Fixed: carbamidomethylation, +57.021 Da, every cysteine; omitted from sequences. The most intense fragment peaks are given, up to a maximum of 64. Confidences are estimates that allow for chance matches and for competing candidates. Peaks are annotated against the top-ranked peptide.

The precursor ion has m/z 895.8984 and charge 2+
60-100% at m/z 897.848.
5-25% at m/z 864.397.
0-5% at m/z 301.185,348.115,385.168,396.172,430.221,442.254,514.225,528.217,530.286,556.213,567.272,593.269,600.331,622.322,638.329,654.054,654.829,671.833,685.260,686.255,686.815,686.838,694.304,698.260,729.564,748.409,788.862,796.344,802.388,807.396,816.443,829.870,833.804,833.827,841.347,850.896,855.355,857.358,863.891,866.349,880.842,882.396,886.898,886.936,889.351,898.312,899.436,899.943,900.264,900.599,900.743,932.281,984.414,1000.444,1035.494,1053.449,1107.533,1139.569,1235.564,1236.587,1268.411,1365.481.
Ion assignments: 593.269 [y5], 694.304 [y6 +T], 807.396 [y7 +L], 1035.494 [y9 +VE], 1235.564 [y11 +EA], 686.838 [y12^2 +H], 348.115 [b3 +SEM], 556.213 [b5 +AH], 685.260 [b6 +E], 855.355 [b8 +AV], 984.414 [b9 +E], 654.829 [y12-CH4SO^2], 528.217 [a5], 886.898 [precursor-H2O^2]
Possible peptides:
- SEMAHEAVELTAAEM(ox)R 70%
Observed mass: 1789.782 Da

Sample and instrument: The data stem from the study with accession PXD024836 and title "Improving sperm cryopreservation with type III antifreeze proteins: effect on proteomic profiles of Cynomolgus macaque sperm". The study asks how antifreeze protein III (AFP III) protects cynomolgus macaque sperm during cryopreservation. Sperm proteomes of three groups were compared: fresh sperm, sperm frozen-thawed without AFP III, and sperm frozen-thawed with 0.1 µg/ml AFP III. Experimental condition: organism: Macaca fascicularis; material: sperm. The digestion used trypsin. MS used: timsTOF Pro.